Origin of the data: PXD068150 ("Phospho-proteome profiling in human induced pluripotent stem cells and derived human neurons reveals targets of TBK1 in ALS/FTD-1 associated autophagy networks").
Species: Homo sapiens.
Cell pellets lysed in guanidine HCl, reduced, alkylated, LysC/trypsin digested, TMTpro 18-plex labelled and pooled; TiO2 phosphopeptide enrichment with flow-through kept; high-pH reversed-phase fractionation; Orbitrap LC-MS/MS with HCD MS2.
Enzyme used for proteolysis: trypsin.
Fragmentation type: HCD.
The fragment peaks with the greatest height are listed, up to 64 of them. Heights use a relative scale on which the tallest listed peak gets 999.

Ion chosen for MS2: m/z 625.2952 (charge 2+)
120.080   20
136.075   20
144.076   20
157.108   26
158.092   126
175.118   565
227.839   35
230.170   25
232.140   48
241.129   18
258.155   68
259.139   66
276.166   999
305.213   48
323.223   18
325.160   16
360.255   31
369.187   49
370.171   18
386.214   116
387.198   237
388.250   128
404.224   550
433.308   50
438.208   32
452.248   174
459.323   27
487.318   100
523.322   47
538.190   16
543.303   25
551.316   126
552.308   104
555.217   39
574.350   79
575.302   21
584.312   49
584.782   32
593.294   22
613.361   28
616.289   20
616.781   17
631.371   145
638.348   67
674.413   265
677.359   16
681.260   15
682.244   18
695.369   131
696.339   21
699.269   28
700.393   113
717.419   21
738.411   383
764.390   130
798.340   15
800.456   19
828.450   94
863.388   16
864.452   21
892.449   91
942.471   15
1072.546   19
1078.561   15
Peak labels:
276.166 → y2
175.118 → y1
404.224 → y3
387.198 → y3-NH3
452.248 → b1
631.371 → b4-CH4SO
695.369 → b4
551.316 → b2
158.092 → y1-NH3
386.214 → y3-H2O
487.318 → b2-CH4SO
574.350 → b3-CH4SO
258.155 → y2-H2O
638.348 → b3
259.139 → y2-NH3
305.213 → tag ion
523.322 → a2
555.217 → y4
699.269 → y6
157.108 → y1-H2O
593.294 → p-CH4SO^2
616.289 → p-H2O^2
682.244 → y6-NH3
616.781 → p-NH3^2
538.190 → y4-NH3
677.359 → b4-H2O
798.340 → y7
681.260 → y6-H2O
Interpretation: (tmtpro)-M(ox)VSGC(triox)QTR
Estimated confidence: 0.90
Molecular formula: C41[13C]7H85N13[15N]2O19S2
Calculated monoisotopic mass: 1248.5763 Da
Precursor mass error: -0.4 ppm
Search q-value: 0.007
Protein: Leucine-rich repeat-containing protein 47 (LRRC47, Q8N1G4)
Measured neutral mass: 1248.576 Da
Order taken from the database: none